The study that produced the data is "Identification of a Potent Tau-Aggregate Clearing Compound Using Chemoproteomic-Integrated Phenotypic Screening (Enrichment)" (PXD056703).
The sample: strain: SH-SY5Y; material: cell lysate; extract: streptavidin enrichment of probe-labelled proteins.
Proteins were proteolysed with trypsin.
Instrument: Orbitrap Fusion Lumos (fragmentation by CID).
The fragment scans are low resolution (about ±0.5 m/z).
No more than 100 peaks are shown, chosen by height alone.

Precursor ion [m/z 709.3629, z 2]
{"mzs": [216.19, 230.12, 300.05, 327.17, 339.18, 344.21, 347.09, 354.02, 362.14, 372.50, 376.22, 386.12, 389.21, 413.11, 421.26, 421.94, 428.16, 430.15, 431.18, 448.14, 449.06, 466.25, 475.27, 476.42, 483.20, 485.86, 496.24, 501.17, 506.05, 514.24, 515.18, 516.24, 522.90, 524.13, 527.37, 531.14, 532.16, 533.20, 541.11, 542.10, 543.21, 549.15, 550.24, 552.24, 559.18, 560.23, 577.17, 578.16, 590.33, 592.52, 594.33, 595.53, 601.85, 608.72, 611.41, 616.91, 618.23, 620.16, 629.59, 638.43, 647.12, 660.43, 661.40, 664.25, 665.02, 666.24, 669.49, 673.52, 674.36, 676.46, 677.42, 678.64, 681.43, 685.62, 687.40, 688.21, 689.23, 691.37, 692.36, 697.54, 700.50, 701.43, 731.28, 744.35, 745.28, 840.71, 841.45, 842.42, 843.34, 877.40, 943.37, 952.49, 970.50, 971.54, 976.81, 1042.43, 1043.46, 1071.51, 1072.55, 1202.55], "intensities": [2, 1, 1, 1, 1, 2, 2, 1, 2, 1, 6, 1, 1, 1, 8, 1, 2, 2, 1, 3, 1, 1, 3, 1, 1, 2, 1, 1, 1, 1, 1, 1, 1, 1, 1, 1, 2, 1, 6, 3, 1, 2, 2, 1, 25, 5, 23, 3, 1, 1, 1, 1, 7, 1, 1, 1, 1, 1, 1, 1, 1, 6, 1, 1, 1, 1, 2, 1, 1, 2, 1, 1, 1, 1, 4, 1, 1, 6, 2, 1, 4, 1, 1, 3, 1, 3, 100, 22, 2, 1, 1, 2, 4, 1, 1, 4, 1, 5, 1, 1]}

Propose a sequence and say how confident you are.
SQMTEPGPDVK(tmt) (prob. 0.99)

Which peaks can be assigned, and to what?
| m/z | ion |
|---|---|
| 376.22 | y1 |
| 475.27 | y2 |
| 687.40 | y4 |
| 744.35 | y5 |
| 841.45 | y6 |
| 421.26 | y6++ |
| 970.50 | y7 |
| 1071.51 | y8 |
| 601.85 | y9++ |
| 347.09 | b3 |
| 448.14 | b4 |
| 577.17 | b5 |
| 1042.43 | b10 |
| 430.15 | b4-H2O |
| 559.18 | b5-H2O |
| 700.50 | parent-H2O++ |
| 449.06 | b4 M+1 |
| 476.42 | y2 M+1 |
| 578.16 | b5 M+1 |
| 688.21 | y4 M+1 |
| 745.28 | y5 M+1 |
| 842.42 | y6 M+1 |
| 971.54 | y7 M+1 |
| 1043.46 | b10 M+1 |
| 1072.55 | y8 M+1 |

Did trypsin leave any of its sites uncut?
None.